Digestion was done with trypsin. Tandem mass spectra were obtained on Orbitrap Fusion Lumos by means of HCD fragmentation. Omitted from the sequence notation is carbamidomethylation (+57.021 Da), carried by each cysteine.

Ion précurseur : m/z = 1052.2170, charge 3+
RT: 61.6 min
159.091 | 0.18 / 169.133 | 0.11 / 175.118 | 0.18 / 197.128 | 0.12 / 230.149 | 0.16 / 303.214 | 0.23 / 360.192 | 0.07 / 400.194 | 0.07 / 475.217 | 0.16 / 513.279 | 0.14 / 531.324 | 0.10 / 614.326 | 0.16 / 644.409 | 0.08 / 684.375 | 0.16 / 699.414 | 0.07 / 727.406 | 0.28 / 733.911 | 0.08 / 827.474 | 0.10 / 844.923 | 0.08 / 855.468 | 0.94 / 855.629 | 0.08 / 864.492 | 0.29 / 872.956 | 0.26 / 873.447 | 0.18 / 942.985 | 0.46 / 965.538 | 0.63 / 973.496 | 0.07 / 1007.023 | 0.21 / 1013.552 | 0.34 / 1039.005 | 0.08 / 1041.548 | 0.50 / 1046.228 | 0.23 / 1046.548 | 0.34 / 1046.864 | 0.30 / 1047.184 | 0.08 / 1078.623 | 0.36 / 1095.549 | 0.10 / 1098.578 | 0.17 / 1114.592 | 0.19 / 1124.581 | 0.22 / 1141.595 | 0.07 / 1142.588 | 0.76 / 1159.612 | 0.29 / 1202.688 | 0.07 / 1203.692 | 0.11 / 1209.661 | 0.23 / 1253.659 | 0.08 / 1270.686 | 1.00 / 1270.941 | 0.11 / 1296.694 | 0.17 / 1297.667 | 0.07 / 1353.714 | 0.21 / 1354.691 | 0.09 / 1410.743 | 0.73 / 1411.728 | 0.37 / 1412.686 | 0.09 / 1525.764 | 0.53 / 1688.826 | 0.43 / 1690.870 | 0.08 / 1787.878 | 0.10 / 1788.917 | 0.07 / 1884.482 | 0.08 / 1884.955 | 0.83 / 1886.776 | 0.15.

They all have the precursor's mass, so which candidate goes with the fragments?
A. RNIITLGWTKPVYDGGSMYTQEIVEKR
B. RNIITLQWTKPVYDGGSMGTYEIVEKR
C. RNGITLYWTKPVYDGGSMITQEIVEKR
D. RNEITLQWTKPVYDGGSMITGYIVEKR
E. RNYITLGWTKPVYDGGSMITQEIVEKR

Answer: D
Number of matched b and y ions: 4 for A, 4 for B, 4 for C, 32 for D and 4 for E.

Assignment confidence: 99%
Marked peaks: 1270.69 [b10], 855.47 [b7], 1884.96 [y17], 1142.59 [b9], 1410.74 [y13], 965.54 [y8], 1525.76 [y14], 1041.55 [b8], 942.99 [y17++], 1688.83 [y15], 1078.62 [y9], 1013.55 [a8], 1046.55 [parent-NH3+++], 864.49 [y7], 727.41 [b6], 872.96 [b14++], 1209.66 [y10], 303.21 [y2], 1046.23 [parent-H2O+++], 1124.58 [b9-H2O], 1007.02 [y18++], 1353.71 [y12], 1114.59 [a9], 159.09 [immonium W], 175.12 [y1], 1296.69 [y11], 230.15 [internal TK], 684.38 [b11++], 475.22 [internal PVYD], 614.33 [b5], 513.28 [b4], 197.13 [internal PV], 169.13 [internal PV-CO], 531.32 [y4], 827.47 [a7], 1095.55 [b19++], 1787.88 [y16], 1253.66 [b10-NH3], 844.92 [y15++], 733.91 [b12++], 1039.01 [b18++], 644.41 [y5], 400.19 [b3], 699.41 [a6], 1141.60 [y20-H2O++], 360.19 [internal PVY], 973.50 [b17++]